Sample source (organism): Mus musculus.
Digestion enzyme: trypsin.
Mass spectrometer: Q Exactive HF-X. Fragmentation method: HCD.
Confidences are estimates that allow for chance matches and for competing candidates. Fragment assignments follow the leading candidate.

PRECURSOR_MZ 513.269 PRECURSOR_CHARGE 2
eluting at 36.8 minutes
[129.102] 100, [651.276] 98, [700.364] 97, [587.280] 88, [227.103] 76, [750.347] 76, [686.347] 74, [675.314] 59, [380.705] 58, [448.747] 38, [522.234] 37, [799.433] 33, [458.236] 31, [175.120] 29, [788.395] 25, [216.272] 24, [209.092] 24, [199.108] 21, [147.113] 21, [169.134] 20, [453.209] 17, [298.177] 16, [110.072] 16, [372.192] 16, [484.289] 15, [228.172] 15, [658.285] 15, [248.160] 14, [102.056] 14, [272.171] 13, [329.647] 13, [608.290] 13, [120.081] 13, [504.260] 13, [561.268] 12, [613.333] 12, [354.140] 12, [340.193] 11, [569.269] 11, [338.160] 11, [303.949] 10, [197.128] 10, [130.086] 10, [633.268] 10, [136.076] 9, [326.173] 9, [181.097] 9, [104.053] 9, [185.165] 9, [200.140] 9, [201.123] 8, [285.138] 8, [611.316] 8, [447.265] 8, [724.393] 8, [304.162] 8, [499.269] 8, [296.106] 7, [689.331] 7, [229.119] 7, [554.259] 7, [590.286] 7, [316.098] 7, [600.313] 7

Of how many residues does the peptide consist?
It contains 9 residues.

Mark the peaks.
m/z 147.113: y1 +K
m/z 248.160: y2 +T
m/z 484.289: y4 +HV
m/z 613.333: y5 +E
m/z 700.364: y6 +S
m/z 799.433: y7 +V
m/z 448.747: y8++ +P
m/z 227.103: b2 +[Formyl]-TP
m/z 326.173: b3 +V
m/z 129.102: y1-H2O
m/z 130.086: y1-NH3
m/z 209.092: b2-H2O
m/z 102.056: a1
m/z 199.108: a2
m/z 298.177: a3
m/z 504.260: parent-H2O++
m/z 354.140: SEH internal
m/z 453.209: VSEH internal
m/z 110.072: immonium H

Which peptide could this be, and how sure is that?
[Formyl]-TPVSEHVTK
Probability: 90%

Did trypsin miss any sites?
None were missed.

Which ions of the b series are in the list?
b2 and b3.

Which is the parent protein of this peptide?
Albumin (Alb, P07724), residues 491 to 499.